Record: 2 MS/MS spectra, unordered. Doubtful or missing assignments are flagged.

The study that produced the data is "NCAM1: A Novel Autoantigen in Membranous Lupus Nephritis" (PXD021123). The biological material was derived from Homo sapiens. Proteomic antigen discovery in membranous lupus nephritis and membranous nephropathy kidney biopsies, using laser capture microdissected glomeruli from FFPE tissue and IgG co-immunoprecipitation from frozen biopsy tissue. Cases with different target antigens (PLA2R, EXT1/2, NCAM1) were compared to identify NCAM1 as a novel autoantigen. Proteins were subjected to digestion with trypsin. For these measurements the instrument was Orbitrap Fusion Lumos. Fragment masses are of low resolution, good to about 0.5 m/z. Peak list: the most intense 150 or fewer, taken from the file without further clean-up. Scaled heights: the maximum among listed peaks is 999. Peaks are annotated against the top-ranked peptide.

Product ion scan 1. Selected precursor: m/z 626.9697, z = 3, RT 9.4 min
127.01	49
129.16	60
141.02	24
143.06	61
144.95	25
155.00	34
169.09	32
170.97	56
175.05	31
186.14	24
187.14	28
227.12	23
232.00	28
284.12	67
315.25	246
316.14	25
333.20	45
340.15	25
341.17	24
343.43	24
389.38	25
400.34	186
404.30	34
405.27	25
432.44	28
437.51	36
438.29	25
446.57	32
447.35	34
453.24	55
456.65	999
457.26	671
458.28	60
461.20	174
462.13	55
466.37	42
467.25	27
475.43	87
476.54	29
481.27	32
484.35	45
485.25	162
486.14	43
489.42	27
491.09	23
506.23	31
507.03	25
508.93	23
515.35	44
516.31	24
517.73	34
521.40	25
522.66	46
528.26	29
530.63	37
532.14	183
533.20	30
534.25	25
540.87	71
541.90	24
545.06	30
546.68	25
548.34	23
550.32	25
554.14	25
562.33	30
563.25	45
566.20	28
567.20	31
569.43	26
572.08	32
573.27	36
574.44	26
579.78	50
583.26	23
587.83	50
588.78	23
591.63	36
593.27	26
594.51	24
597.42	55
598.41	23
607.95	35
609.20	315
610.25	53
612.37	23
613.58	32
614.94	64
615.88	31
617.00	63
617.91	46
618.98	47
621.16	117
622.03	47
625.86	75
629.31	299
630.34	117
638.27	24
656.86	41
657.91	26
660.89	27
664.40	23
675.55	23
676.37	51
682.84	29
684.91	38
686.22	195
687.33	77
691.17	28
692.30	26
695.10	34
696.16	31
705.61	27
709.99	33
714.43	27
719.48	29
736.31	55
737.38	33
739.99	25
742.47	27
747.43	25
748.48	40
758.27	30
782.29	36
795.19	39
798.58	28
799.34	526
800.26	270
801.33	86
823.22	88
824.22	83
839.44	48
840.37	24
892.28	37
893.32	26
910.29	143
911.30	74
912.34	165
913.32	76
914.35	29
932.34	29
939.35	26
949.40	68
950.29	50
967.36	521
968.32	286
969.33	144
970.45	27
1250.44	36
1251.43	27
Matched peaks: 175.05 (y1+) | 232.00 (y2+) | 461.20 (y5+) | 532.14 (y6+) | 629.31 (y7+) | 315.25 (y7++) | 686.22 (y8+) | 799.34 (y9+) | 400.34 (y9++) | 912.34 (y10+) | 456.65 (y10++) | 485.25 (y11++) | 566.20 (b6+) | 736.31 (b8+) | 823.22 (b9+) | 910.29 (b10+) | 967.36 (b11+) | 1250.44 (b14+) | 621.16 (precursor-H2O+++) | 462.13 (y5+ 13C) | 533.20 (y6+ 13C) | 630.34 (y7+ 13C) | 687.33 (y8+ 13C) | 737.38 (b8+ 13C) | 800.26 (y9+ 13C) | 911.30 (b10+ 13C) | 913.32 (y10+ 13C) | 968.32 (b11+ 13C) | 1251.43 (b14+ 13C)
First choice: KGPP(+15.99)GP(+15.99)P(+15.99)GSSGP(+15.99)P(+15.99)GPAGATGR
Posterior probability: 65%
Runners-up: KGP(+15.99)P(+15.99)GPP(+15.99)GSSGP(+15.99)P(+15.99)GPAGATGR - 5%
Same sequence; the site is what is uncertain.
Neutral mass: 1877.887 Da

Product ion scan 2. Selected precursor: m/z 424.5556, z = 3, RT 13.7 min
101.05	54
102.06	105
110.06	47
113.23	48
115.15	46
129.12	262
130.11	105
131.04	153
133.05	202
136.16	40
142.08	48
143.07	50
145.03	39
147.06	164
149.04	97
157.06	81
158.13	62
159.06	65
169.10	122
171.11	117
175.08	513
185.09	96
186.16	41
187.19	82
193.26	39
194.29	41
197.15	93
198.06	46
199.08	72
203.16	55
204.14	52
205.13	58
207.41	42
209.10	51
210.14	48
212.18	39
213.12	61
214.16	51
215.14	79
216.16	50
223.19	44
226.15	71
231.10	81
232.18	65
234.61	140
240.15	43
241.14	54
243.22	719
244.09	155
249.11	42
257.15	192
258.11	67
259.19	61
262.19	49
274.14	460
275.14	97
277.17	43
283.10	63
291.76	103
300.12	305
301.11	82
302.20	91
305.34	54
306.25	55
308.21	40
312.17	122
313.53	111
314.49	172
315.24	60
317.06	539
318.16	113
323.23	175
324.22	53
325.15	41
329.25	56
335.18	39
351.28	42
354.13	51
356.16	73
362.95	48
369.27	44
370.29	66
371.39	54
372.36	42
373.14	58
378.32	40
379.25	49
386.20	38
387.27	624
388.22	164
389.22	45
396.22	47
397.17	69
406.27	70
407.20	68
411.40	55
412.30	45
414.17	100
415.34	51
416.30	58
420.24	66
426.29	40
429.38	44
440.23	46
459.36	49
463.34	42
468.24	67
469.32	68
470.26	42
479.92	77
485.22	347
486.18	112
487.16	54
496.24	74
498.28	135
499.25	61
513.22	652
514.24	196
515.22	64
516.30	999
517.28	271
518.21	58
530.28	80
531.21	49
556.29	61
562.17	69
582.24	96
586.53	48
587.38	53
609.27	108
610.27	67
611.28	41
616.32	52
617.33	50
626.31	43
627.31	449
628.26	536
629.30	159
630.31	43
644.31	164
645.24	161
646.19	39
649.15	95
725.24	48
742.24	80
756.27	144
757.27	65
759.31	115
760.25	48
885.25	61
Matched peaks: 175.08 (y1+) | 274.14 (y2+) | 387.27 (y3+) | 516.30 (y4+) | 323.23 (y5++) | 759.31 (y6+) | 317.06 (b2+) | 414.17 (b3+) | 513.22 (b4+) | 627.31 (b5+) | 756.27 (b6+) | 157.06 (y1-H2O+) | 498.28 (y4-H2O+) | 300.12 (b2-NH3+) | 609.27 (b5-H2O+) | 133.05 (a1+) | 386.20 (a3+) | 485.22 (a4+) | 257.15 (y2-NH3+ or b4++) | 388.22 (y3+ 13C) | 514.24 (b4+ 13C) | 517.28 (y4+ 13C) | 757.27 (b6+ 13C) | 760.25 (y6+ 13C)
First choice: C(+57.02)RPVNQ(+0.98)EIVR
Posterior probability: 55%
Runners-up: C(+57.02)RPVN(+0.98)QEIVR - 40%
Same sequence; the site is what is uncertain.
From protein: Basement membrane-specific heparan sulfate proteoglycan core protein (HSPG2, P98160)
Species: Homo sapiens
Neutral mass: 1270.645 Da